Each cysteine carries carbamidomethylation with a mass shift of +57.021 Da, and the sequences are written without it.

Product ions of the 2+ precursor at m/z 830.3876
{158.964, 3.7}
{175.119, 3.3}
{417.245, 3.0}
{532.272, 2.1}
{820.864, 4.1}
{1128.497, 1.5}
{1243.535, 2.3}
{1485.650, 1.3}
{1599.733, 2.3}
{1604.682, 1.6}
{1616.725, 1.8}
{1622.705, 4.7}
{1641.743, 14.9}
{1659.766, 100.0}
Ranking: no reliable match
Observed mass: 1658.761 Da

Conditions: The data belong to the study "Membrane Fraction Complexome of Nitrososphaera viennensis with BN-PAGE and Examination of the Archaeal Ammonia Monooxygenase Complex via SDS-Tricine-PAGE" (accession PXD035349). Sampled organism(s): Nitrososphaera viennensis EN76. Membrane fractions were isolated by ultracentrifugation, solubilised with DDM and separated by 3-12% BN-PAGE or 15% SDS-Tricine-PAGE. Gel bands were reduced, alkylated and digested with trypsin, chymotrypsin or GluC, then desalted on C18 StageTips. Analysis by nanoLC-MS/MS on a Q Exactive HF-X with HCD. Conditions of this sample: strain: EN76; material: membrane fraction; medium: freshwater medium with ammonium chloride and pyruvate; setting: continuous bioreactor culture; extract: n-dodecyl-beta-D-maltoside solubilised membrane proteins, gel bands. The proteins had been digested by trypsin. Note that fragments of known charge are reported as if singly charged.